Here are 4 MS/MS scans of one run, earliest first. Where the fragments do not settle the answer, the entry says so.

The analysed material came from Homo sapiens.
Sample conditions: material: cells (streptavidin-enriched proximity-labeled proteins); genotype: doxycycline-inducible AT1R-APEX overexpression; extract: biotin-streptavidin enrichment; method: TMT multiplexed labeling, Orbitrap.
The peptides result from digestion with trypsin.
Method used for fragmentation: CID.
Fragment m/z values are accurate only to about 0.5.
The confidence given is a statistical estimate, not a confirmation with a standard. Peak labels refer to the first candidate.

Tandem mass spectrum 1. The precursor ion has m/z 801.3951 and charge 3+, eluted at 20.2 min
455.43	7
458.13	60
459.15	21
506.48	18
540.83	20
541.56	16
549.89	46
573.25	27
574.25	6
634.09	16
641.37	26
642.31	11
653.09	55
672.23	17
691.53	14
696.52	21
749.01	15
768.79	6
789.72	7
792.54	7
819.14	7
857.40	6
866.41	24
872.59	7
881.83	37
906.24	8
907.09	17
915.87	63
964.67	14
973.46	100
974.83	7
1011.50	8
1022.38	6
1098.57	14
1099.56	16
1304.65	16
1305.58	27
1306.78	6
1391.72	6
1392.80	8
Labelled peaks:
mz,ion
455.43,b2
458.13,y4
459.15,y4+i
506.48,b8²⁺
549.89,b9²⁺
573.25,y5
574.25,y5+i
634.09,b11²⁺
641.37,b4
642.31,b4+i
653.09,y12²⁺
672.23,y6
691.53,b12²⁺
696.52,y13²⁺
749.01,b13²⁺
792.54,b14²⁺
866.41,b15²⁺
872.59,y17-H2O²⁺
881.83,y17²⁺
915.87,b16²⁺
973.46,b17²⁺
974.83,y19²⁺
1011.50,b8
1098.57,b9
1304.65,y12
1391.72,y13
Rank 1: K(tmt)PSVPDSASPADDSFVDPGER [very high]
PTMs: a TMT 6/10/11-plex tag on K1 | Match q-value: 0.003 | Stretches of unproven order: K1-P2, S3-V4, P5-A8, P10-A11, P18-R21

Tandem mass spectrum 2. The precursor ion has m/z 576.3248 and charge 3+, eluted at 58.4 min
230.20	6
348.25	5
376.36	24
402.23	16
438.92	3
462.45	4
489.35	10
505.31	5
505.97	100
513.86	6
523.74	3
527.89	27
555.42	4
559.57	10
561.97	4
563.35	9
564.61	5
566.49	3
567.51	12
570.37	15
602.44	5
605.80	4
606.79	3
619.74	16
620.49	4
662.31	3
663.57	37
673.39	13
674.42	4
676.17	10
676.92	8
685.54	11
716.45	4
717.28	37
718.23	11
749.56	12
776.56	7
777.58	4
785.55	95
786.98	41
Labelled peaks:
mz,ion
376.36,y1
402.23,b2
462.45,y6²⁺
489.35,y2 or b3
505.97,y7²⁺
527.89,b8²⁺
563.35,y8²⁺ or b9²⁺
570.37,precursor-H2O³⁺
619.74,b10²⁺ or y9²⁺
663.57,y10²⁺
673.39,y4
674.42,y4+i
676.17,b11²⁺
717.28,b5
718.23,b5+i
Rank 1: (tmt)-GDSLDSVEALIK(tmt) with a sodium ion in place of a proton (+21.982 Da); the site is not settled [low]; else (tmt)-GDSLDSVEALLK(tmt), carrying a sodium ion in place of a proton (+21.982 Da) at an undetermined site [low]

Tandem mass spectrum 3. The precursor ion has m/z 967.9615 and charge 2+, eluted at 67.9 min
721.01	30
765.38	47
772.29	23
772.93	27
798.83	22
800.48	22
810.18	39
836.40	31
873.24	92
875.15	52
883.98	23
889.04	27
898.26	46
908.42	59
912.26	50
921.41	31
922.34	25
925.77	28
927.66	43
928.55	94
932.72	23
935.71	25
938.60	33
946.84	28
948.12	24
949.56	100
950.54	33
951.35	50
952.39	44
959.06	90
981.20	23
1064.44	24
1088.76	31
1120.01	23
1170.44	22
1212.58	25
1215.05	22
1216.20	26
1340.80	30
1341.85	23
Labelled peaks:
mz,ion
765.38,b4
836.40,b5
949.56,b6
950.54,b6+i
959.06,precursor-H2O²⁺
1064.44,b7
1170.44,y10
1340.80,b9
1341.85,b9+i
Rank 1: (tmt)-LC(cam)YVALDFEQEM(ox)AT [low]

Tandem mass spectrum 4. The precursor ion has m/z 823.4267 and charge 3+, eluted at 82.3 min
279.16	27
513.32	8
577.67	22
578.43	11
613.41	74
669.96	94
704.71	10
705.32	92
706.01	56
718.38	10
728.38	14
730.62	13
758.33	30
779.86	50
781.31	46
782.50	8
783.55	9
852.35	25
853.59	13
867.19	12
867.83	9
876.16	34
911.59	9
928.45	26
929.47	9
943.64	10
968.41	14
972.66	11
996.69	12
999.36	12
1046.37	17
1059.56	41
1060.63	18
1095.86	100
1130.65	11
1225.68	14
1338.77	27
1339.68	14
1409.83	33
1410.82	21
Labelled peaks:
mz,ion
279.16,y2
513.32,b7²⁺
613.41,b9²⁺ or y12-H2O²⁺
669.96,b10²⁺
705.32,b11²⁺
718.38,y7-NH3
728.38,b4
867.83,b14²⁺
1046.37,b18²⁺
1059.56,y10
1060.63,y10+i
1095.86,b19²⁺
1130.65,y11
1225.68,b9
1338.77,b10
1339.68,b10+i
1409.83,b11
1410.82,b11+i
Rank 1: (tmt)-NTPWPEAEAIAPQVGNDAVFL [high]
PTMs: a TMT 6/10/11-plex tag on the N-terminus | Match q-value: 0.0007 | Stretches of unproven order: N1-W4, P5-A7, E8-A9, P12-V14, G15-A18, F20-L21